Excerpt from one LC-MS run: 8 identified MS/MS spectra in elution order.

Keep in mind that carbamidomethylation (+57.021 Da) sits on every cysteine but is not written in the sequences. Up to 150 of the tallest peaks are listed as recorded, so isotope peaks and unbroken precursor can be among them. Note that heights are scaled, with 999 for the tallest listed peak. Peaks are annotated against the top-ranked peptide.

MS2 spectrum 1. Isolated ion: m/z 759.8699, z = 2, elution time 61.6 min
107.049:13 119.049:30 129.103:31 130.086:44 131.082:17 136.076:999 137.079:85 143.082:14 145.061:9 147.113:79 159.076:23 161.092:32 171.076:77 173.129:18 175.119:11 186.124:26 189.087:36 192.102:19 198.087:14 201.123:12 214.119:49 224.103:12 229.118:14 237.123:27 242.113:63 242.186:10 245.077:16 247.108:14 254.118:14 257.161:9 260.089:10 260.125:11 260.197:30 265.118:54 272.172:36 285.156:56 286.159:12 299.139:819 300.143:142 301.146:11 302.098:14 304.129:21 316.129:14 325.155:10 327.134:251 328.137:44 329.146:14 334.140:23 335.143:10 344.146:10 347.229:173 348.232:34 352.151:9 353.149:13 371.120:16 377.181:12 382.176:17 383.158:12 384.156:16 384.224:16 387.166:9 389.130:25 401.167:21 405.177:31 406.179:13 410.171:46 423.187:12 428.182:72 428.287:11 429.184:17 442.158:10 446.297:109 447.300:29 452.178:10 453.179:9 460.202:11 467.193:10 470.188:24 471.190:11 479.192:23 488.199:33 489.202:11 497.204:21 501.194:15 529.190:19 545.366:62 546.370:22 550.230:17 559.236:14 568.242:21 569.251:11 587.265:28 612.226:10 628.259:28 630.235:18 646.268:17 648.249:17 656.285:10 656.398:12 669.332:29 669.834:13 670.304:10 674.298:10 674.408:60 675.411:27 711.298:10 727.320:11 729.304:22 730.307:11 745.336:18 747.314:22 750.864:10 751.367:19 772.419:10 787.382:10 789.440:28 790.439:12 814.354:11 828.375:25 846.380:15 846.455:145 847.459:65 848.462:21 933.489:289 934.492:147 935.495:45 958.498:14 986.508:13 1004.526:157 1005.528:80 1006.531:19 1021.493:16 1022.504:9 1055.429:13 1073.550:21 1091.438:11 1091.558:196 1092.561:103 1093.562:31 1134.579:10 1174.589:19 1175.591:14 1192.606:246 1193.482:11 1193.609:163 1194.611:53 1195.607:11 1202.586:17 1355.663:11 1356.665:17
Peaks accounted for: y1 +K 147.113, y2 +L 260.197, y3 +S 347.229, y4 +V 446.297, y5 +V 545.366, y6 +E 674.408, y7 +D 789.440, y8 +G 846.455, y9 +S 933.489, y10 +A 1004.526, y11 +S 1091.558, y12 +T 1192.606, y13 +Y 1355.663, b2 +YY 327.134, b3 +T 428.182, y1-H2O 129.103, y1-NH3 130.086, y2-H2O 242.186, y4-H2O 428.287, y6-H2O 656.398, y10-H2O 986.508, y11-H2O 1073.550, y12-H2O 1174.589, y13-H2O^2+ 669.332, b3-H2O 410.171, b4-H2O 497.204, b5-H2O 568.242, b10-H2O 1055.429, a2 299.139, parent-H2O^2+ 750.864, int SA-CO 131.082, int SG 145.061, int SA 159.076, int TS-CO 161.092, int TS-H2O 171.076, int SL-CO 173.129, int TS 189.087, int SL 201.123, int EV 229.118, int YT-CO 237.123, int TSA-H2O 242.113, int DE 245.077, int YT-H2O 247.108, int SGD 260.089, int TSA 260.125, int YT 265.118, int GDE 302.098, int YTS-H2O 334.140, int DEV 344.146, int YTS 352.151, int SGDE 389.130, int GDEV 401.167, int YTSA 423.187, immonium Y 136.076, immonium Y M+1 137.079, a2 M+1 300.143, a2 M+2 301.146, b2 M+1 328.137, int YTS-H2O M+1 335.143, y3 M+1 348.232, b3 M+1 429.184, y4 M+1 447.300, y5 M+1 546.370, y13-H2O^2+ M+1 669.834, y6 M+1 675.411, y7 M+1 790.439, y8 M+1 847.459, y8 M+2 848.462, y9 M+1 934.492, y9 M+2 935.495, y10 M+1 1005.528, y10 M+2 1006.531, y11 M+1 1092.561, y11 M+2 1093.562, y12-H2O M+1 1175.591, y12 M+1 1193.609, y12 M+2 1194.611, y12 M+3 1195.607, y13 M+1 1356.665
Possible peptides: {"YYTSASGDEVVSLK": 0.99}
Monoisotopic mass: 1517.7250 Da; Precursor error: +0.2 ppm; Order not fixed by the main ion series: none

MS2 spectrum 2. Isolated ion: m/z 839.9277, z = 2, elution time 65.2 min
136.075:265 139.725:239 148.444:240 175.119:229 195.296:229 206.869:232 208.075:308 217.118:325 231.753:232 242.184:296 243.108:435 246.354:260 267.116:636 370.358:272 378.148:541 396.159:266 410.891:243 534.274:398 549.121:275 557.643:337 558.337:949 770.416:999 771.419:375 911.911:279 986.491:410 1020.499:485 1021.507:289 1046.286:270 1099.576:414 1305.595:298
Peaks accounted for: y5 558.337, y7 +PD 770.416, y9 +TD 986.491, y10 +L 1099.576, b3 +MYT 396.159, b3-H2O 378.148, a2 267.116, immonium Y 136.075, y7 M+1 771.419
Possible peptides: {"MYTLALTDPDAPSRK": 0.90}
Monoisotopic mass: 1677.8396 Da; Precursor error: +0.7 ppm; Order not fixed by the main ion series: M1-T3, L4-A5, T7-D8, P9-D10, A11-K15

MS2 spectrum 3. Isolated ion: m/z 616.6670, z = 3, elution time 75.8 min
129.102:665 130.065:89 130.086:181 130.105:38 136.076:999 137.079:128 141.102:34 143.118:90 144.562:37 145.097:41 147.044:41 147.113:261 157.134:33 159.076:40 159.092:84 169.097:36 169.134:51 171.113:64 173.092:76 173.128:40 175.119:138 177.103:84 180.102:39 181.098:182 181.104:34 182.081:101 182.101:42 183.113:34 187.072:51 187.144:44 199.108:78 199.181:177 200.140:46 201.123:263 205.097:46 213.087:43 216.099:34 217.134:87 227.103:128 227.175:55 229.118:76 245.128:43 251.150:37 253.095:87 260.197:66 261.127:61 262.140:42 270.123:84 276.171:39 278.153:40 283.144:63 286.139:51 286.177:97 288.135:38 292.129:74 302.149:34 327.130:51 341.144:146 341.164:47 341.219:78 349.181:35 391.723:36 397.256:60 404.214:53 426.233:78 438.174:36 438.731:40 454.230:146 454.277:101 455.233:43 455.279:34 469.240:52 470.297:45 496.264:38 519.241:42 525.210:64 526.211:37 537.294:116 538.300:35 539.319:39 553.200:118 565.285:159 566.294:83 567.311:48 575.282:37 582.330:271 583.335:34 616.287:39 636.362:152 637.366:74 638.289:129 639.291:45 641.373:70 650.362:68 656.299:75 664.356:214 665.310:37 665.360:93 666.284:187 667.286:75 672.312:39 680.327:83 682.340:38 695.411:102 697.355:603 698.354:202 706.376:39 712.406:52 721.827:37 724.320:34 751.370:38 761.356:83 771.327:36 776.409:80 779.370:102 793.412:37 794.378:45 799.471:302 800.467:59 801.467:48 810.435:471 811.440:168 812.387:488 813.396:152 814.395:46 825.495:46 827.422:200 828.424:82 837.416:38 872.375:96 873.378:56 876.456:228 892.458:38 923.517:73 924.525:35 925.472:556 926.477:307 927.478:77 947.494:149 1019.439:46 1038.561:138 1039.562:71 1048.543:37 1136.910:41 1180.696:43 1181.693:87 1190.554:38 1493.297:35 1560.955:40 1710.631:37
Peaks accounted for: y1 +K 147.113, y2 +I 260.197, y3 +H 397.256, y4 +G 454.277, y5 +Q 582.330, y7 +DD 812.387, y8 +L 925.472, y9 +L 1038.561, b2 +DL 229.118, b6 697.355, b6^2+ 349.181, b7 +I 810.435, b8 +L 923.517, y1-H2O 129.102, y1-NH3 130.086, y7-H2O 794.378, y8-H2O^2+ 454.230, b6-NH3 680.327, b7-NH3 793.412, b10-H2O^2+ 567.311, a2 201.123, int PEN 341.144, int NIL 341.219, int DQGH 438.174, int KPEN 469.240, y1-H2O M+1 130.105, y4 M+1 455.279, y5 M+1 583.335, b6 M+1 698.354, b7 M+1 811.440, y7 M+1 813.396, y7 M+2 814.395, b8 M+1 924.525, y8 M+1 926.477, y8 M+2 927.478, y9 M+1 1039.562
Possible peptides: {"DLKPENILLDDQGHIK": 0.99}
Monoisotopic mass: 1846.9789 Da; Precursor error: +0.2 ppm; Order not fixed by the main ion series: D1-L2, K3-N6
Likely interfering peptide: RGFGFVYFTDHDAADK (3+, m/z 615.96): y2 262.140, y4 404.214, y5 519.241, b5 565.285, y6 656.299, b6 664.356, y7 771.327, b7 827.422, y8 872.375, y9 1019.439

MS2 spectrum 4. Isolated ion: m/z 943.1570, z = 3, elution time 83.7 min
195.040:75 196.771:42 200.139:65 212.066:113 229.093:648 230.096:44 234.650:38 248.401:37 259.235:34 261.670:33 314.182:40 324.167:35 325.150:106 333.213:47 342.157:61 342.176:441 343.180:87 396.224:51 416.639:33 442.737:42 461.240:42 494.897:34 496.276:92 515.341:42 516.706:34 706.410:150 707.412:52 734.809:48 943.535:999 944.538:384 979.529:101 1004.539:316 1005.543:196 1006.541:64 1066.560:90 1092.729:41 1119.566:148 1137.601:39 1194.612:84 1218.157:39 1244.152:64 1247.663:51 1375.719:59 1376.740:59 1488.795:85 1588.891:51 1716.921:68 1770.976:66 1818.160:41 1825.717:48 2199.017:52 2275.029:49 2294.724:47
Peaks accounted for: y3 +SVK 333.213, y4 +Y 496.276, y6 +PL 706.410, y9 +PNS 1004.539, y10 +D 1119.566, y11 +K 1247.663, y12 +Q 1375.719, y13 +L 1488.795, y15 +EV 1716.921, b2 +NN 229.093, b3 +L 342.176, b2-NH3 212.066, b3-H2O 324.167, b3-NH3 325.150, a3 314.182, int SPLY 461.240, b2 M+1 230.096, b3 M+1 343.180, y6 M+1 707.412, y9 M+1 1005.543, y9 M+2 1006.541
Possible peptides: {"NNLVNNTNQVEVLQKDPNSPLYSVK": 0.90}
Monoisotopic mass: 2826.4512 Da; Precursor error: -0.7 ppm; Order not fixed by the main ion series: V4-V10, E11-V12, P17-S19, P20-L21, S23-K25

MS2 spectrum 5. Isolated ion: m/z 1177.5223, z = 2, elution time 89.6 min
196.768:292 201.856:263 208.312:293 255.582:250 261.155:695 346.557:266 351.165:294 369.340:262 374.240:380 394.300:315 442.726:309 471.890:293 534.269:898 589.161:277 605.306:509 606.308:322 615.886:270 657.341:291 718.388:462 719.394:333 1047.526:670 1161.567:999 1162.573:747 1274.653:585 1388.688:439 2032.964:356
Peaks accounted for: y2 +NK 261.155, y3 +L 374.240, y4 +C 534.269, y5 +A 605.306, y6 +L 718.388, y10 1047.526, y11 +N 1161.567, y12 +I 1274.653, y13 +N 1388.688, y5 M+1 606.308, y6 M+1 719.394, y11 M+1 1162.573
Possible peptides: {"EGICGSCAMNINGGNTLACLNK": 0.90}
Monoisotopic mass: 2353.0283 Da; Precursor error: +0.7 ppm; Order not fixed by the main ion series: E1-M9, G13-T16, N21-K22

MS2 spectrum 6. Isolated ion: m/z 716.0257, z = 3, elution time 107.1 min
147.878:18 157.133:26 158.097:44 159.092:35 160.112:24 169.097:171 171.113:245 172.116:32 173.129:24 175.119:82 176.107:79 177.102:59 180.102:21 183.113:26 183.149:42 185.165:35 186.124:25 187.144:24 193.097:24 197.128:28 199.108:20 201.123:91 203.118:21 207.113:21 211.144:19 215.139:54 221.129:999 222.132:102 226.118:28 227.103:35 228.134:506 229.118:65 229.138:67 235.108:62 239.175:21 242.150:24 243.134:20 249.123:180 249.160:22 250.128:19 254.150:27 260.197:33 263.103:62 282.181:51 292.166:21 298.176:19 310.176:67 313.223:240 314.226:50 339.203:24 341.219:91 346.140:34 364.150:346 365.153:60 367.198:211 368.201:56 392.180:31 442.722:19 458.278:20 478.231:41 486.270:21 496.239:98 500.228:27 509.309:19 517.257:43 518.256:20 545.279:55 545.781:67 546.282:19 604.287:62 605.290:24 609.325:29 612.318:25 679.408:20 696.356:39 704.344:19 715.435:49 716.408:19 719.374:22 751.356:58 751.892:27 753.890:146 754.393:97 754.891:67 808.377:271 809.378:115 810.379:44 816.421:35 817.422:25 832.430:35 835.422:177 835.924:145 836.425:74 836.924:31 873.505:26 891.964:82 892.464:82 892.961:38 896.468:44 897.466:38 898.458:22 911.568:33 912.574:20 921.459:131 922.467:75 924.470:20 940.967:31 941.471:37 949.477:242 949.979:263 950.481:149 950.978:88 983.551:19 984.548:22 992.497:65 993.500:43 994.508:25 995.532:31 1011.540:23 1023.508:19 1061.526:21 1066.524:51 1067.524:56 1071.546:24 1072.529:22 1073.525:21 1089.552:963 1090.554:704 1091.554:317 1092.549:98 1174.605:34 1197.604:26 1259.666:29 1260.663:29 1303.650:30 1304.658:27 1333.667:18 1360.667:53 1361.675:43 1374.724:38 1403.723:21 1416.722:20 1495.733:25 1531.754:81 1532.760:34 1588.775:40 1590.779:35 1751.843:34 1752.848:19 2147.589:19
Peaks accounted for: y2 +YK 310.176, y3 +G 367.198, y4 +E 496.239, y5 +I 609.325, y6 +S 696.356, y9 +PCI 1066.524, y13^2+ 753.890, y14^2+ +Y 835.422, y15^2+ +L 891.964, y16^2+ +D 949.477, b2 +TF 249.123, b3 +D 364.150, y2-H2O 292.166, y4-H2O 478.231, y16-NH3^2+ 940.967, b3-H2O 346.140, a2 221.129, int DLY 392.180, a2 M+1 222.132, b2 M+1 250.128, b3 M+1 365.153, y3 M+1 368.201, y13^2+ M+1 754.393, y13^2+ M+2 754.891, y14^2+ M+1 835.924, y14^2+ M+2 836.425, y14^2+ M+3 836.924, y15^2+ M+1 892.464, y15^2+ M+2 892.961, y16-NH3^2+ M+1 941.471, y16^2+ M+1 949.979, y16^2+ M+2 950.481, y16^2+ M+3 950.978, y9 M+1 1067.524
Possible peptides: {"TFDLYANVRPCISIEGYK": 0.99}
Monoisotopic mass: 2145.0565 Da; Precursor error: -0.6 ppm; Order not fixed by the main ion series: T1-F2, A6-R9, P10-I12, Y17-K18
Likely interfering peptide: AVGIPAIGFSPMNR (2+, m/z 715.39): b2 171.113, y1 175.119, b3 228.134, b4 341.219, b6 509.309, y4 517.257, y5 604.287, y6 751.356, y7 808.377, y8 921.459, y9 992.497, y10 1089.552

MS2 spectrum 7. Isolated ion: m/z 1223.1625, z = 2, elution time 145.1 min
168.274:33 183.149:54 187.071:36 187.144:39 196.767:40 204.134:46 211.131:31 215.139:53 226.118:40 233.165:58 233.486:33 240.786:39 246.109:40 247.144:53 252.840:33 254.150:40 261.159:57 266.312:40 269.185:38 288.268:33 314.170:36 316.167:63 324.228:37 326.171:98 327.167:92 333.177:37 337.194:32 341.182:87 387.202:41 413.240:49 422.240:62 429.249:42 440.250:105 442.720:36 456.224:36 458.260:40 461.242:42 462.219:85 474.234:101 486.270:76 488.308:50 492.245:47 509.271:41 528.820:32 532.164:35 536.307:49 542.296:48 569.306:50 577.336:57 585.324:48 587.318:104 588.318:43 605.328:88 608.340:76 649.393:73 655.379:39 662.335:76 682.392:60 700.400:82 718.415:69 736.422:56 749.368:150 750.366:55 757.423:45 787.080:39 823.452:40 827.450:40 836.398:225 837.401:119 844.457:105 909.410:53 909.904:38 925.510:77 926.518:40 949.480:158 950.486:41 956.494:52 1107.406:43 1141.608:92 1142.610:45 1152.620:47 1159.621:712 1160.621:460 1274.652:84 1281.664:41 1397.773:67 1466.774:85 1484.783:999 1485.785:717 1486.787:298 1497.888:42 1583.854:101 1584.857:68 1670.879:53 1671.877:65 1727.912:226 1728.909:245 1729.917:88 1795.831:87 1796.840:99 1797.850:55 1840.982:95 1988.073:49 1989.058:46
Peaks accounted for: y2 +GK 204.134, y3 +E 333.177, y4 +E 462.219, y6 +SI 662.335, y7 +S 749.368, y8 +S 836.398, y9 +L 949.480, y11 +PL 1159.621, y12 +D 1274.652, y14 +PL 1484.783, y15 +V 1583.854, y16 +S 1670.879, y17 +G 1727.912, y18 +L 1840.982, y19 +F 1988.073, b2 +LT 215.139, b5 +GSV 458.260, b6 +F 605.328, b7 +L 718.415, y11-H2O 1141.608, y14-H2O 1466.774, b3-H2O 254.150, b4-H2O 341.182, b5-H2O 440.250, b6-H2O 587.318, b7-H2O 700.400, b8-H2O 757.423, b9-H2O 844.457, a2 187.144, a6 577.336, int EG 187.071, int FL-CO 233.165, int TGS 246.109, int VF 247.144, int FL 261.159, int PLL 324.228, int PLD 326.171, int PLDPL 536.307, int PLLSSS 585.324, int PLDPLL 649.393, b6-H2O M+1 588.318, y7 M+1 750.366, y8 M+1 837.401, y9 M+1 950.486, y11-H2O M+1 1142.610, y11 M+1 1160.621, y14 M+1 1485.785, y14 M+2 1486.787, y15 M+1 1584.857, y16 M+1 1671.877, y17 M+1 1728.909, y17 M+2 1729.917
Possible peptides: {"LTGSVFLGSVPLDPLLSSSIEEGK": 0.99}
Monoisotopic mass: 2444.3050 Da; Precursor error: +2.2 ppm; Order not fixed by the main ion series: L1-T2, G3-V5, P11-L12, P14-L15, S19-I20, G23-K24

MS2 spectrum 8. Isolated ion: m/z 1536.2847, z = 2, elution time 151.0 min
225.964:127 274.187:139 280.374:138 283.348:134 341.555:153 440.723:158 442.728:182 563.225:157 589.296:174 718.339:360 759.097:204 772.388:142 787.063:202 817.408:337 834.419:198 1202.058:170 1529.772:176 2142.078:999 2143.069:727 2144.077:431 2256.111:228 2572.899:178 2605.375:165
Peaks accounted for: y2 +VR 274.187, y7 834.419, y14 1529.772, y20 2142.078, b6 589.296, b7 +E 718.339, b8 +V 817.408, y20 M+1 2143.069, y20 M+2 2144.077
Possible peptides: {"AFADALEVIPMALAENSGLNPIQTMAEVR": 0.90}
Monoisotopic mass: 3070.5467 Da; Precursor error: +2.6 ppm; Order not fixed by the main ion series: A1-L6, P10-E15, N16-I22, Q23-E27, V28-R29

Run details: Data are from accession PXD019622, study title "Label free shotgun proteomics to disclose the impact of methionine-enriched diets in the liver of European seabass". Origin (species): Dicentrarchus labrax. Experimental condition: material: liver; time: 85 days of feeding. The protein sample was treated with trypsin for digestion. Measured on Q Exactive.